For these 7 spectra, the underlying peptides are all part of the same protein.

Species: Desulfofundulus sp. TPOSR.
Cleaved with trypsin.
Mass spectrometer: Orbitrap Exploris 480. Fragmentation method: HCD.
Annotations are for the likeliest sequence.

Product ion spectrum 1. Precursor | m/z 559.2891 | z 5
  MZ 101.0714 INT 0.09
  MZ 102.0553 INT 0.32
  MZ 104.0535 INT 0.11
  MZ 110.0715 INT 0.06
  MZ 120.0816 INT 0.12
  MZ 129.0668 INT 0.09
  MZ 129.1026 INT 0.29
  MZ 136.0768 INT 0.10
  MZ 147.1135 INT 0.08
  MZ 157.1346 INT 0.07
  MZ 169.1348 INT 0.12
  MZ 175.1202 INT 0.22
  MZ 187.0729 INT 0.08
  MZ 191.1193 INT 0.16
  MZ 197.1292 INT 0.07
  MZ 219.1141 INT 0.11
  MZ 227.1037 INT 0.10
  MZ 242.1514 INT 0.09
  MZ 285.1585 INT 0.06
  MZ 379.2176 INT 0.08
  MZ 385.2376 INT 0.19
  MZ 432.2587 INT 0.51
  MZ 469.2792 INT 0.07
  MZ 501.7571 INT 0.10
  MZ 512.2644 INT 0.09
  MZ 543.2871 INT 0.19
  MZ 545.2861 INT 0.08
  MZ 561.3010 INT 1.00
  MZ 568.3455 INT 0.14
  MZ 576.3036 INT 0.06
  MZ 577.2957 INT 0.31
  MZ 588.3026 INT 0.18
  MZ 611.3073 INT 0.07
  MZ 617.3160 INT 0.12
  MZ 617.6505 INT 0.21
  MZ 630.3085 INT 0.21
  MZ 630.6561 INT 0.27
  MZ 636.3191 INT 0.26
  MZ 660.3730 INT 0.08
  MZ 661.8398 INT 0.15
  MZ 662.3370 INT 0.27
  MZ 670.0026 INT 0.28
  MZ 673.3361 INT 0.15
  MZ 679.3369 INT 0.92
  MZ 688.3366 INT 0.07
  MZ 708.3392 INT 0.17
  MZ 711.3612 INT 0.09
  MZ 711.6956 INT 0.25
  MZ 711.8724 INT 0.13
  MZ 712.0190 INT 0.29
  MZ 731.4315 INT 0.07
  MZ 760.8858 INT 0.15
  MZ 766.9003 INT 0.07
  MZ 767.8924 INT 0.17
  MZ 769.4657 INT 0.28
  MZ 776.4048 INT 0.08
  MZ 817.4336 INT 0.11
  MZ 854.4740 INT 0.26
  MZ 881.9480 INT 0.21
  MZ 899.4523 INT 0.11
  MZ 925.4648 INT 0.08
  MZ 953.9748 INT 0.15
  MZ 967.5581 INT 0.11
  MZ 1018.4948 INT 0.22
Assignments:
* 175.1202 = y1 +R
* 432.2587 = y4 +GTV
* 561.3010 = y5 +E
* 660.3730 = y6 +V
* 379.2176 = y7 2+ +P
* 187.0729 = b2 +AD
* 899.4523 = b8
* 760.8858 = b13 2+
* 817.4336 = b14 2+ +L
* 545.2861 = b14 3+
* 881.9480 = b15 2+ +E
* 588.3026 = b15 3+
* 925.4648 = b16 2+ +S
* 617.3160 = b16 3+
* 953.9748 = b17 2+ +G
* 636.3191 = b17 3+
* 1018.4948 = b18 2+ +E
* 679.3369 = b18 3+
* 711.6956 = b19 3+ +P
* 543.2871 = y5-H2O
* 169.1348 = internal PV-CO
* 197.1292 = internal PV
* 227.1037 = internal EP
* 102.0553 = E immonium
* 110.0715 = H immonium
* 617.6505 = b16 3+ 13C
Sequence: ADAERAWVKLNEHLESGEPVEGTVR
Conf.: confident
Probably mixed in: IVRDELAGLMGGTQSK, charge 3, m/z 558.97; its peaks: y1 147.1135, y6 577.2957, y7 708.3392, b8 854.4740, b9 967.5581

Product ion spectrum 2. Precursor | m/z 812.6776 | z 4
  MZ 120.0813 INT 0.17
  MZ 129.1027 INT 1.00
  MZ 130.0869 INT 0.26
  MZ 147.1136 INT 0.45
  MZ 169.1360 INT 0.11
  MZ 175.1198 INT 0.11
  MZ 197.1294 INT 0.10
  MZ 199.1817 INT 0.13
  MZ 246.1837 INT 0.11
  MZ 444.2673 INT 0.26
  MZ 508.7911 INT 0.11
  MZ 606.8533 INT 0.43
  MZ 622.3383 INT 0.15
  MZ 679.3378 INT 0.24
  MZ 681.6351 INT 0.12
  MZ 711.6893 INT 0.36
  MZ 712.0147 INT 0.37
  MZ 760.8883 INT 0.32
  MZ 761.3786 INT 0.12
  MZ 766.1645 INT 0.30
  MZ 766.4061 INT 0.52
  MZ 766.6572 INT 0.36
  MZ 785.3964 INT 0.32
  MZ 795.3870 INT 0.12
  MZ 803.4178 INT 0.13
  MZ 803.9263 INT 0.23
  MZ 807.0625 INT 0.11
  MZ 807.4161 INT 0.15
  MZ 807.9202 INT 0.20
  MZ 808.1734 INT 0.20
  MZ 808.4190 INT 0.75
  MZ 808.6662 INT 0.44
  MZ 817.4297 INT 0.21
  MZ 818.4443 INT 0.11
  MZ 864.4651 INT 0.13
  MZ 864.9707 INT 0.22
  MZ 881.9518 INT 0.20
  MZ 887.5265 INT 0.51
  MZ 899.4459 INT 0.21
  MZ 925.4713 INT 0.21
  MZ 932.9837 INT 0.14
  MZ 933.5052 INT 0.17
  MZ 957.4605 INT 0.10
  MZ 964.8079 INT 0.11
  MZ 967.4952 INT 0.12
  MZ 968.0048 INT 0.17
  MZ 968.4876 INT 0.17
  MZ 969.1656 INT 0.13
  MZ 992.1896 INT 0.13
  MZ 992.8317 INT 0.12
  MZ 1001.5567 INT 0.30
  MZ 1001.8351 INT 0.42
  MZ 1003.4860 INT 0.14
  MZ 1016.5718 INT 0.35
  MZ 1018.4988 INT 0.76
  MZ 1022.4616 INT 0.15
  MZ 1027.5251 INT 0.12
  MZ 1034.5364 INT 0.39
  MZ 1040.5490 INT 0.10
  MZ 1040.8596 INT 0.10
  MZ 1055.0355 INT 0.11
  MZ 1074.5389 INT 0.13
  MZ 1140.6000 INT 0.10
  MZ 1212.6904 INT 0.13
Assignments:
* 147.1136 = y1 +K
* 246.1837 = y2 +V
* 887.5265 = y8
* 444.2673 = y8 2+
* 1016.5718 = y9 +E
* 508.7911 = y9 2+
* 1212.6904 = y11 +PV
* 606.8533 = y11 2+
* 807.9202 = y15 2+
* 864.4651 = y16 2+ +L
* 932.9837 = y17 2+ +H
* 622.3383 = y17 3+
* 766.1645 = y27 4+
* 899.4459 = b8
* 1027.5251 = b9 +K
* 1140.6000 = b10 +L
* 760.8883 = b13 2+ +NEH
* 817.4297 = b14 2+ +L
* 881.9518 = b15 2+ +E
* 925.4713 = b16 2+ +S
* 1018.4988 = b18 2+ +GE
* 679.3378 = b18 3+
* 711.6893 = b19 3+ +P
* 968.4876 = b26 3+
* 1034.5364 = b28 3+ +VV
* 129.1027 = y1-H2O
* 130.0869 = y1-NH3
* 808.1734 = p-H2O 4+
* 808.4190 = p-NH3 4+
* 169.1360 = internal PV-CO
* 197.1294 = internal PV
* 808.6662 = p-NH3 4+ 13C
* 864.9707 = y16 2+ 13C
Sequence: ADAERAWVKLNEHLESGEPVEGTVREVVK
Conf.: confident

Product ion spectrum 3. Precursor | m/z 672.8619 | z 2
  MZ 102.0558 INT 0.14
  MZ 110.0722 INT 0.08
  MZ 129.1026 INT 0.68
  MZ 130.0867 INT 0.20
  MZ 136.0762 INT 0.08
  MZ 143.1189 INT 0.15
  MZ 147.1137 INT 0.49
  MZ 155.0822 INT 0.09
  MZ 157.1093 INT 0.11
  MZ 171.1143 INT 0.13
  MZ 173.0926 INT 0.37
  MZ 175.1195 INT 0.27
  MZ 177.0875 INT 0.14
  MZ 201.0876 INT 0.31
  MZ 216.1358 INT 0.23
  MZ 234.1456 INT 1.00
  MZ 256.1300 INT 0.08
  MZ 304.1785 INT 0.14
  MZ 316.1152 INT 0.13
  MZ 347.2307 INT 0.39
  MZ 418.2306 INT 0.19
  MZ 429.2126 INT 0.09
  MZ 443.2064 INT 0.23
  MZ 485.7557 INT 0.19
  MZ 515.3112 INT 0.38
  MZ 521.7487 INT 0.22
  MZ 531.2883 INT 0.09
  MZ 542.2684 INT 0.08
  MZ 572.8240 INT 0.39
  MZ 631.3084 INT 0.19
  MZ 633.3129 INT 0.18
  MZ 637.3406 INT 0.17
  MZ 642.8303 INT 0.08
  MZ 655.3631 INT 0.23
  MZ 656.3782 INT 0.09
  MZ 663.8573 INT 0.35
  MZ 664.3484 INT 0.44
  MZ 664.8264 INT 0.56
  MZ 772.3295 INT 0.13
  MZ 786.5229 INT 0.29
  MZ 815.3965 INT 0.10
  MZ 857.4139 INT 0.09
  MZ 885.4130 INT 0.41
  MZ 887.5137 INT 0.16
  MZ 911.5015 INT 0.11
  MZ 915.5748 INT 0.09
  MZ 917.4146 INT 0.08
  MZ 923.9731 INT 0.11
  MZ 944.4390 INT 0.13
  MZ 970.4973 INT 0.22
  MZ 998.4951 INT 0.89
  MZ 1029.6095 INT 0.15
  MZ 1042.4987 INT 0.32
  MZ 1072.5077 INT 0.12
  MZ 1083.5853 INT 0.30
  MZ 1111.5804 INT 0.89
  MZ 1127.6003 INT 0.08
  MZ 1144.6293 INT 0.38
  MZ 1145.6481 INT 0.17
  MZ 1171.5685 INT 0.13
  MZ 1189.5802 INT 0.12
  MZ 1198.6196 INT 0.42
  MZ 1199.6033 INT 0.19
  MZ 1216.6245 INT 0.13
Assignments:
* 147.1137 = y1 +K
* 234.1456 = y2 +S
* 347.2307 = y3 +L
* 786.5229 = y7
* 915.5748 = y8 +E
* 1029.6095 = y9 +N
* 515.3112 = y9 2+
* 1144.6293 = y10 +D
* 572.8240 = y10 2+
* 637.3406 = y11 2+ +E
* 201.0876 = b2 +AE
* 316.1152 = b3 +D
* 772.3295 = b7
* 885.4130 = b8 +L
* 443.2064 = b8 2+
* 998.4951 = b9 +I
* 1111.5804 = b10 +L
* 1198.6196 = b11 +S
* 129.1026 = y1-H2O
* 130.0867 = y1-NH3
* 216.1358 = y2-H2O
* 1127.6003 = y10-NH3
* 173.0926 = a2
* 857.4139 = a8
* 970.4973 = a9
* 1083.5853 = a10
* 663.8573 = p-H2O 2+
* 664.3484 = p-NH3 2+
* 102.0558 = E immonium
Sequence: AEDNEGRLILSK
Conf.: confident
Probably mixed in: RFPPGMEEQVR, charge 2, m/z 673.34; its peaks: y1 175.1195, b2 304.1785, y4 531.2883, b7 815.3965, b8 944.4390, y9 1042.4987, b10 1171.5685, y10 1189.5802

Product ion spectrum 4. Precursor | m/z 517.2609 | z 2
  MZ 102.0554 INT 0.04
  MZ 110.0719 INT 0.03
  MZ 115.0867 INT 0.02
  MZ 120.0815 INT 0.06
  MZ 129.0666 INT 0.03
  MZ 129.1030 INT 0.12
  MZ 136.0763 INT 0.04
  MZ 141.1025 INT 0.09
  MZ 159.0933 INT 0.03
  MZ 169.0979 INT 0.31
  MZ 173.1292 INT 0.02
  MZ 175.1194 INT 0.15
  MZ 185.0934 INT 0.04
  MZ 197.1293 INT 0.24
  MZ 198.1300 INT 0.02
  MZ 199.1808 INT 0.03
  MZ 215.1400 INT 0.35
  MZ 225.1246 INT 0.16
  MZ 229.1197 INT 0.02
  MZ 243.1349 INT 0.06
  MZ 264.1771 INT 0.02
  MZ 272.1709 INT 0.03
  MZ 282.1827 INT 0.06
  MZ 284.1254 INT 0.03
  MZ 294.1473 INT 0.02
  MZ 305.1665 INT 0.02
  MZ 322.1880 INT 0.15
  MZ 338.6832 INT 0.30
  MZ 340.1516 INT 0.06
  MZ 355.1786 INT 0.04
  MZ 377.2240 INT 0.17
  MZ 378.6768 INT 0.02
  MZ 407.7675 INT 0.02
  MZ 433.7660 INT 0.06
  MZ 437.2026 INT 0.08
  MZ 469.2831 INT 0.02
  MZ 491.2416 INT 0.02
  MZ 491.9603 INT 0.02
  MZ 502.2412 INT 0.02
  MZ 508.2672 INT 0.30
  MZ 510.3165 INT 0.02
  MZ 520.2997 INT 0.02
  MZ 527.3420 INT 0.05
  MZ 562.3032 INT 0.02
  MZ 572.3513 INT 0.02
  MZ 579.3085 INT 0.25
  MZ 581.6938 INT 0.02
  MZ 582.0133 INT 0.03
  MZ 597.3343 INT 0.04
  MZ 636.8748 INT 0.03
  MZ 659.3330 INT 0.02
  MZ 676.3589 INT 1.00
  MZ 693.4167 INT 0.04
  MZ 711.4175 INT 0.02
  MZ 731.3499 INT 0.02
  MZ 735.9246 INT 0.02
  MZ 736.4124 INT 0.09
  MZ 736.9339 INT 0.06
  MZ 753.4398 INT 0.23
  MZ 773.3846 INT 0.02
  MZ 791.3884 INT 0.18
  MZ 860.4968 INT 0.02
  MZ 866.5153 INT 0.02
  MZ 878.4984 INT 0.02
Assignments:
* 175.1194 = y1 +R
* 322.1880 = y2 +F
* 508.2672 = y3 +W
* 579.3085 = y4 +A
* 676.3589 = y5 +P
* 338.6832 = y5 2+
* 791.3884 = y6 +D
* 243.1349 = b2 +EL
* 491.2416 = y3-NH3
* 659.3330 = y5-NH3
* 225.1246 = b2-H2O
* 340.1516 = b3-H2O
* 437.2026 = b4-H2O
* 102.0554 = a1
* 215.1400 = a2
* 141.1025 = internal PA-CO
* 169.0979 = internal PA
* 229.1197 = internal LD
* 284.1254 = internal DPA
* 355.1786 = internal PAW
* 120.0815 = F immonium
* 159.0933 = W immonium
Sequence: ELDPAWFR
Conf.: confident

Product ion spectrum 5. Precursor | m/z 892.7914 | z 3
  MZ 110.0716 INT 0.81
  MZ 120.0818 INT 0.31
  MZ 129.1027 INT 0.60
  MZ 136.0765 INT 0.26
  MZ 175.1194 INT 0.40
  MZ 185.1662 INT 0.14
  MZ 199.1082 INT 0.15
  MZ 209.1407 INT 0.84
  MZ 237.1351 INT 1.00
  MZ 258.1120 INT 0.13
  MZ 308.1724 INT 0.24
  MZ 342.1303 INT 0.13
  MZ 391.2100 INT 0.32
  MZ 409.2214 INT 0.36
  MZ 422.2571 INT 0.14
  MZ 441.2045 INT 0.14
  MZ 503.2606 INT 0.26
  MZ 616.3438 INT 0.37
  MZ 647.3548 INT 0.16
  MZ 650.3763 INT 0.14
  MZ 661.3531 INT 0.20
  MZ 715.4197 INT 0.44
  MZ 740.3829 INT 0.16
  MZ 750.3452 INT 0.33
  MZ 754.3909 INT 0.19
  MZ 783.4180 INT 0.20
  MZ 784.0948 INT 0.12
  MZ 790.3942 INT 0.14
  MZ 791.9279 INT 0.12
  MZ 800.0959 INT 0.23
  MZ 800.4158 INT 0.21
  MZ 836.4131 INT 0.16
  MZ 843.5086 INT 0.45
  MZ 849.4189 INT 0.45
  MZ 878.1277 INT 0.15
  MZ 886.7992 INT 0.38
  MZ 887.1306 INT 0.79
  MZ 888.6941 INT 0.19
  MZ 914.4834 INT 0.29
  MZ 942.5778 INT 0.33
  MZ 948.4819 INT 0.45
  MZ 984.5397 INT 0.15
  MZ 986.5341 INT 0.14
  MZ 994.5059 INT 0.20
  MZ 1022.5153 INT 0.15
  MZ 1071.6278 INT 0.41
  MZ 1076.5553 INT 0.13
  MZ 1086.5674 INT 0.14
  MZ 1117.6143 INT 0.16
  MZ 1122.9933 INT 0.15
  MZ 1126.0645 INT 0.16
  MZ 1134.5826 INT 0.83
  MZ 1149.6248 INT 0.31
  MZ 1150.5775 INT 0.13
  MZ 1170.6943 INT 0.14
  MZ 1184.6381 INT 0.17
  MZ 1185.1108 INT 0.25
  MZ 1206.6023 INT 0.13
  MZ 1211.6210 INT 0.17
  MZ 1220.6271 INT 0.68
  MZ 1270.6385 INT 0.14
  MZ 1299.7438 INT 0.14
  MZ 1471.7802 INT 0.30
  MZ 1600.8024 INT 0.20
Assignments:
* 175.1194 = y1 +R
* 503.2606 = y4 +NVD
* 616.3438 = y5 +L
* 715.4197 = y6 +V
* 843.5086 = y7 +K
* 422.2571 = y7 2+
* 942.5778 = y8 +V
* 1071.6278 = y9 +E
* 1170.6943 = y10 +V
* 1299.7438 = y11 +E
* 650.3763 = y11 2+
* 1471.7802 = y13 +GD
* 1600.8024 = y14 +E
* 914.4834 = y16 2+ +VQ
* 1134.5826 = y20 2+
* 1185.1108 = y21 2+ +T
* 1220.6271 = y22 2+ +A
* 237.1351 = b2 +HV
* 308.1724 = b3 +A
* 409.2214 = b4 +T
* 750.3452 = b7 +PDE
* 849.4189 = b8 +V
* 948.4819 = b9 +V
* 1076.5553 = b10 +Q
* 1126.0645 = y20-NH3 2+
* 1211.6210 = y22-H2O 2+
* 391.2100 = b4-H2O
* 1022.5153 = b19-NH3 2+
* 209.1407 = a2
* 886.7992 = p-H2O 3+
* 887.1306 = p-NH3 3+
* 199.1082 = internal TP
* 258.1120 = internal QE
* 342.1303 = internal PDE
* 110.0716 = H immonium
Sequence: HVATPDEVVQEGDEVEVKVLNVDR
Conf.: confident

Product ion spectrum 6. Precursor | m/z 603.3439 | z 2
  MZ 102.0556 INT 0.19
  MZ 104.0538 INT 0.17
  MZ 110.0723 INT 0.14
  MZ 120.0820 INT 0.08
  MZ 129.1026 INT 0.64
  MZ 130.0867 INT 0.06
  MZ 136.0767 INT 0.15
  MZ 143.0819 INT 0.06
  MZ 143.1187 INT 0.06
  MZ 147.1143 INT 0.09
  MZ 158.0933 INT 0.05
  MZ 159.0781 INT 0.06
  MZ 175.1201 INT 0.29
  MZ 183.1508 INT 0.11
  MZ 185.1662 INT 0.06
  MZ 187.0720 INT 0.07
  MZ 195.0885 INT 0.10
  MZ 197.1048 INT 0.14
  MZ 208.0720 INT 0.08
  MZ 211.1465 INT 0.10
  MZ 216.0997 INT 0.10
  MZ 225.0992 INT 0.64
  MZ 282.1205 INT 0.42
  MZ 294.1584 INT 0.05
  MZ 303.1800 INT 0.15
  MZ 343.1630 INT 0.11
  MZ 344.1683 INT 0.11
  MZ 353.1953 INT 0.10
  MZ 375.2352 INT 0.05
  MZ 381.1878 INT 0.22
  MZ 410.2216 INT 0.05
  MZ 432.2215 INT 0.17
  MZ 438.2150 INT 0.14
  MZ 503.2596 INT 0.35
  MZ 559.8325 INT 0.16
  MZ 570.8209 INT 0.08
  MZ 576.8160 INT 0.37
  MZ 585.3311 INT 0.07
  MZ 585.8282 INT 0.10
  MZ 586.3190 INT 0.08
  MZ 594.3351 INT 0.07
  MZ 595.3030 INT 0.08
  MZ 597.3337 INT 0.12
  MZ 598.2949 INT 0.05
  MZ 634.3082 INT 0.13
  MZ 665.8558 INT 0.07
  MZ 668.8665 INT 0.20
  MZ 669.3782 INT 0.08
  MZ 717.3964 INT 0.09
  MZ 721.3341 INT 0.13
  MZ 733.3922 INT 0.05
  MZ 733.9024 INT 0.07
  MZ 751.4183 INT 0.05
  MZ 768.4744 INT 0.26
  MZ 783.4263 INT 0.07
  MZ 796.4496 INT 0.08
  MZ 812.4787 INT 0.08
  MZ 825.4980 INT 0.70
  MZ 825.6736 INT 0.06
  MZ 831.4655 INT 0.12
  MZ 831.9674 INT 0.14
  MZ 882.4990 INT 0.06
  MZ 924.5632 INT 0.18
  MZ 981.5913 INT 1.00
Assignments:
* 175.1201 = y1 +R
* 768.4744 = y8
* 825.4980 = y9 +G
* 924.5632 = y10 +V
* 981.5913 = y11 +G
* 559.8325 = y12 2+ +H
* 225.0992 = b2 +SH
* 282.1205 = b3 +G
* 381.1878 = b4 +V
* 438.2150 = b5 +G
* 158.0933 = y1-NH3
* 197.1048 = a2
* 353.1953 = a4
* 594.3351 = p-H2O 2+
* 143.0819 = internal AA
* 195.0885 = internal HG
* 294.1584 = internal HGV
* 110.0723 = H immonium
Sequence: SHGVGPGILAAAR
Conf.: confident

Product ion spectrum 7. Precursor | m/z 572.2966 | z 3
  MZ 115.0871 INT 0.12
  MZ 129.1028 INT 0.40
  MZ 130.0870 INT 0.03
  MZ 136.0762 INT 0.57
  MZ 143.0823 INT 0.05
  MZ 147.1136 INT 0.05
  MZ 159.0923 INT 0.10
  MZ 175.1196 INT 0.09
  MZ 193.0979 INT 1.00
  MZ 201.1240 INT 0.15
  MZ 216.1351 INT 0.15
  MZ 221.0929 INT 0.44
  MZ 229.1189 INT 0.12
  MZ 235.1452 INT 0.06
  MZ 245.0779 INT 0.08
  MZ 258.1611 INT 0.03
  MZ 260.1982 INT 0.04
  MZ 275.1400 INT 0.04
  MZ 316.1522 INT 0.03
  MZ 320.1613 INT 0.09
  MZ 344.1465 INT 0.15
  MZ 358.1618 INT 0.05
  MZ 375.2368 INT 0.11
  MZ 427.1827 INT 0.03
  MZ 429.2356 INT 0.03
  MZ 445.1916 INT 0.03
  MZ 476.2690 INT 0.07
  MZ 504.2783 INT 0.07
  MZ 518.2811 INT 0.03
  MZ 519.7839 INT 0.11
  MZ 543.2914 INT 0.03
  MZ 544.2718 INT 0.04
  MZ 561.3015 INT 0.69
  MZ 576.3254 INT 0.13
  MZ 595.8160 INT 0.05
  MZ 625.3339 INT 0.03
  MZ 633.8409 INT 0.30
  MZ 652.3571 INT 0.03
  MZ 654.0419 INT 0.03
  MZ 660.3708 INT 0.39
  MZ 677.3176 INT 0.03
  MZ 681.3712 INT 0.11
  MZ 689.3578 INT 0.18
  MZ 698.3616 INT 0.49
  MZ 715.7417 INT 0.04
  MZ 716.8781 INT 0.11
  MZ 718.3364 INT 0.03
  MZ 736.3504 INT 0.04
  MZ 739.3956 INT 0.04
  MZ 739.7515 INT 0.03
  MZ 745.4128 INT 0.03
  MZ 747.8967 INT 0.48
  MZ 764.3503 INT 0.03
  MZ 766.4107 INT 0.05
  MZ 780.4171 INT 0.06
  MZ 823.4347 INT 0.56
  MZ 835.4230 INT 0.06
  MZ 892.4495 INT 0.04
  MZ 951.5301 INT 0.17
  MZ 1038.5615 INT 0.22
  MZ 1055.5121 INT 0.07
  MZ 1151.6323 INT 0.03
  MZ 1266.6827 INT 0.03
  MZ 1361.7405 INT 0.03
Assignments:
* 175.1196 = y1 +R
* 375.2368 = y3 +TV
* 504.2783 = y4 +E
* 561.3015 = y5 +G
* 660.3708 = y6 +V
* 823.4347 = y7 +Y
* 951.5301 = y8 +K
* 476.2690 = y8 2+
* 1038.5615 = y9 +S
* 519.7839 = y9 2+
* 576.3254 = y10 2+ +L
* 1266.6827 = y11 +D
* 633.8409 = y11 2+
* 698.3616 = y12 2+ +E
* 747.8967 = y13 2+ +V
* 221.0929 = b2 +GY
* 320.1613 = b3 +V
* 677.3176 = b6 +EDL
* 764.3503 = b7 +S
* 892.4495 = b8 +K
* 1055.5121 = b9 +Y
* 543.2914 = y5-H2O
* 544.2718 = y5-NH3
* 625.3339 = y11-NH3 2+
* 689.3578 = y12-H2O 2+
* 193.0979 = a2
* 736.3504 = a7
* 201.1240 = internal LS
* 216.1351 = internal SK
* 229.1189 = internal VE
* 245.0779 = internal ED
* 316.1522 = internal DLS
* 344.1465 = internal VED
* 358.1618 = internal EDL
* 445.1916 = internal EDLS
* 136.0762 = Y immonium
Sequence: GYVEDLSKYVGETVR
Conf.: confident

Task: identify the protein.
4-hydroxy-3-methylbut-2-enyl diphosphate reductase (ispH, A0A1M6HHQ0, Desulfofundulus thermosubterraneus).

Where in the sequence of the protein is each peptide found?
SHGVGPGILAAAR (51-63), ELDPAWFR (221-228), AEDNEGRLILSK (402-413), ADAERAWVKLNEHLESGEPVEGTVR (416-440), ADAERAWVKLNEHLESGEPVEGTVREVVK (416-444), GYVEDLSKYVGETVR (465-479), HVATPDEVVQEGDEVEVKVLNVDR (639-662).

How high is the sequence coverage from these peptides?
Residue count: 101 covered of 709 total (14%).